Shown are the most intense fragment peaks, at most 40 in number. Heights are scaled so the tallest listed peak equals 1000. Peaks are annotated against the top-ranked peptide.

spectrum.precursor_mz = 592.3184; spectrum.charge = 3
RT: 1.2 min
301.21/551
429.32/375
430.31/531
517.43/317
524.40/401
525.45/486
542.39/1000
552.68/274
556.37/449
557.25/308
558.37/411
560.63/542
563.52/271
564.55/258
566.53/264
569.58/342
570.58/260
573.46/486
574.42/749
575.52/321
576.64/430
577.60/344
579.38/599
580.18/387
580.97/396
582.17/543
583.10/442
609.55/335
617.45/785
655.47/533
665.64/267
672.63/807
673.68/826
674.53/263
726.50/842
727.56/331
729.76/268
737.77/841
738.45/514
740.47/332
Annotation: {"301.21": "y3 +PGK", "429.32": "y4 +Q", "542.39": "y5 +I", "655.47": "y6 +L", "726.50": "y7 +A", "525.45": "b9++", "617.45": "b11++ +AL", "524.40": "y5-H2O", "727.56": "y7 isotope"}
Top candidate: GKGNVEYW[Oxidation]VALIQPGK (35%)
Neutral mass: 1773.933 Da

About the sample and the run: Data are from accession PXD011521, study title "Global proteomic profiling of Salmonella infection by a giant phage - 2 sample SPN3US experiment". Digestion: trypsin. The mass spectrometer was LTQ Orbitrap Velos. Low-resolution MS/MS; allow 0.5 m/z on fragment masses.